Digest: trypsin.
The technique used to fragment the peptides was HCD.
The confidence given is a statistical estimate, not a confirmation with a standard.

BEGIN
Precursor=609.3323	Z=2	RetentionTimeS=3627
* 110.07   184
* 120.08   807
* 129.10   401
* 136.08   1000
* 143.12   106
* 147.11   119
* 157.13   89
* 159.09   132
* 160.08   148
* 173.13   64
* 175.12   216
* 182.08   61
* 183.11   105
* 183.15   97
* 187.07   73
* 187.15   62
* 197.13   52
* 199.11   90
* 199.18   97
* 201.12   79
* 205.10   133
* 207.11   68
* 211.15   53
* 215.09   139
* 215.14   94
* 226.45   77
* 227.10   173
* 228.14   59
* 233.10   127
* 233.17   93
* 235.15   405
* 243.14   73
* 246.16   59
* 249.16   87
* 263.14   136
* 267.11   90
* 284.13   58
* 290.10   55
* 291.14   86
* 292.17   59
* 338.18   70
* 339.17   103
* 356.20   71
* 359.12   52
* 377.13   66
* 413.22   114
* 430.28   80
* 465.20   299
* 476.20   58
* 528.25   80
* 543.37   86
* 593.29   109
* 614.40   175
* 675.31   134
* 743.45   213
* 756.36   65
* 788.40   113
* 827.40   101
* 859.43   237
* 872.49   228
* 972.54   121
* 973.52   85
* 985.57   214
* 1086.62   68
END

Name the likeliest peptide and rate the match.
MTLEEALAIAR (confidence 99%)

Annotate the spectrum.
175.12: y1 | 246.16: y2 | 430.28: y4 | 543.37: y5 | 614.40: y6 | 743.45: y7 | 872.49: y8 | 985.57: y9 | 1086.62: y10 | 233.10: b2 | 675.31: b6 | 788.40: b7 | 859.43: b8 | 215.09: b2-18 | 205.10: a2

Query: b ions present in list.
b2, b6, b7 and b8.

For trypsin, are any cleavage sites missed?
Missed cleavages: none.